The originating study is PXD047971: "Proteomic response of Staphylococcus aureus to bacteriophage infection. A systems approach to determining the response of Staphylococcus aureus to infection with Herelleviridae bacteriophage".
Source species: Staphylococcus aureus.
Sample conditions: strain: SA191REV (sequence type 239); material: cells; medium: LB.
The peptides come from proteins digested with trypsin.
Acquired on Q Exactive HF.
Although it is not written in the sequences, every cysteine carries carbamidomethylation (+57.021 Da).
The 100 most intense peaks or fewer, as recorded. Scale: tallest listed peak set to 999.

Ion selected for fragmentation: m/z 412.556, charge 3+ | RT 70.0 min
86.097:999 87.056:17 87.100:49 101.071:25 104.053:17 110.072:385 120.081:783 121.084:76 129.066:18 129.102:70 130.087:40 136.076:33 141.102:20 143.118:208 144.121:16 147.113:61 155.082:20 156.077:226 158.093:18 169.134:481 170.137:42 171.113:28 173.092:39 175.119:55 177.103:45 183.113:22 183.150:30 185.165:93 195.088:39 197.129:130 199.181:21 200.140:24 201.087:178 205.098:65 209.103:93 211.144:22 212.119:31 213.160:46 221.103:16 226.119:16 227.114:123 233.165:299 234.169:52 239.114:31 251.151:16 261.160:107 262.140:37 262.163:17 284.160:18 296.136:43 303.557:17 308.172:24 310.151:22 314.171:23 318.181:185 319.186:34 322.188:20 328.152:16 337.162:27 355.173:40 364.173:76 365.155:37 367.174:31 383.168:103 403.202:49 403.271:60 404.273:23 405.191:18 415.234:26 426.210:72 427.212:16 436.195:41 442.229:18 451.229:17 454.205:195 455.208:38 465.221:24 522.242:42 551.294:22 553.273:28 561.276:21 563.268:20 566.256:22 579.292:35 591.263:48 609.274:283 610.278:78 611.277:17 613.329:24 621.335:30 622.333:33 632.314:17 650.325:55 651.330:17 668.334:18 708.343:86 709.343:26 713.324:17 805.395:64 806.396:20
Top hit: LFGIPVSGTHAH - confident, 99%
Mods: none
Monoisotopic mass: 1234.6459 Da
Share of listed intensity explained: 74%
Bonds covered: 10 of 11
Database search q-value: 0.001
Peptide ends: one end was not made by the enzyme
Ions assigned:
86.097	immonium L/I
120.081	immonium F
169.134	int(PV-28)
110.072	immonium H
233.165	a2
609.274	y6
156.077	y1
143.118	int(GI-28)
318.181	b3
197.129	int(PV)
227.114	y2
261.160	b2
383.168	int(SGTH)
209.103	y2-18
708.343	y7
610.278	y6 13C
364.173	y3
121.084	immonium F 13C
205.098	int(FG)
805.395	y8
234.169	a2 13C
87.100	immonium L/I 13C
403.202	y8(2+)
591.263	y6-18
177.103	int(FG-28)
296.136	y6-18(2+)
522.242	y5
170.137	int(PV-28) 13C
579.292	int(PVSGTH)
319.186	b3 13C
239.114	int(TH)
367.174	int(GTHA)
183.150	int(IP-28)
171.113	int(GI)
415.234	int(FGIP)
709.343	y7 13C
465.221	y4
211.144	int(IP)
310.151	int(THA)
806.396	y8 13C
442.229	int(PVSGT)
284.160	int(PVS)
262.163	b2 13C
611.277	y6 13C2
144.121	int(GI-28) 13C
221.103	int(TH-18)